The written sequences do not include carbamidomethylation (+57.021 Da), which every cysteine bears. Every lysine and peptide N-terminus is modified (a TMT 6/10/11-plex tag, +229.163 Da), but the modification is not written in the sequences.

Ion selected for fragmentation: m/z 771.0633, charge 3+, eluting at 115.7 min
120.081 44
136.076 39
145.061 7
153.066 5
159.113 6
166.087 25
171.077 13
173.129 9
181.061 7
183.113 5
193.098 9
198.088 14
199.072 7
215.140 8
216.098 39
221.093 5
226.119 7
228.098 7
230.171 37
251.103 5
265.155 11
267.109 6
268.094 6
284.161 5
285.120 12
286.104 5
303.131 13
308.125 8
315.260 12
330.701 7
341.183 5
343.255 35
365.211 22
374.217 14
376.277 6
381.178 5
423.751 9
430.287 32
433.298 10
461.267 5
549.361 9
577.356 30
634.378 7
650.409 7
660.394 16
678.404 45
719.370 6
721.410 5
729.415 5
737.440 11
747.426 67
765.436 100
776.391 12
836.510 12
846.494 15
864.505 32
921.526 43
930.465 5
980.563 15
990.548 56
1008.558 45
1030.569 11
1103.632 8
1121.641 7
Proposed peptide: LSFTSVGSITSGYSQSSQVF
Match confidence: 99%
Molecular formula: C100[13C]4H160N23[15N]O35
Calculated mass: 2310.1582 Da
Precursor error: +4.2 ppm
Intensity explained: 80%
Bonds covered: 11 of 19
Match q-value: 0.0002
Protein match: Neurofilament light polypeptide (Nefl, P08551)
Position in protein: 401-420
Taxon: Mus musculus
Precursor neutral mass: 2310.168 Da
Peptide ends: one end was not made by the enzyme
Identified fragments:
imm. F 120.081
imm. Y 136.076
GS internal 145.061
y(1) 166.087
GY-28 internal 193.098
SQ-18 internal 198.088
IT internal 215.140
SQ internal 216.098
GY internal 221.093
tag ion 230.171
YS internal 251.103
y(2) 265.155
SQS-18 internal 285.120
SQS internal 303.131
SGY internal 308.125
a(1) 315.260
b(1) 343.255
b(2) 430.287
a(3) 549.361
b(3) 577.356
a(4) 650.409
b(4)-18 660.394
b(4) 678.404
a(5) 737.440
b(5)-18 747.426
b(5) 765.436
a(6) 836.510
b(6)-18 846.494
b(6) 864.505
b(7) 921.526
a(8) 980.563
b(8)-18 990.548
b(8) 1008.558
b(9)-18 1103.632
b(9) 1121.641

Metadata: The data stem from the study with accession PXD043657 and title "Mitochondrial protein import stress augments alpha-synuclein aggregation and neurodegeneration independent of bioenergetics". Species sampled: Mus musculus. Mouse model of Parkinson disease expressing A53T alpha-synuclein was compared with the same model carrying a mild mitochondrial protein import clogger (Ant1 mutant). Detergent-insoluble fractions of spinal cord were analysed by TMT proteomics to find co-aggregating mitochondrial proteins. The sample: material: spinal cord, Triton X-100 insoluble fraction; extract: 0.5% Triton X-100 insoluble fraction. The enzyme used for digestion was trypsin. The mass spectrometer was Orbitrap Fusion Lumos.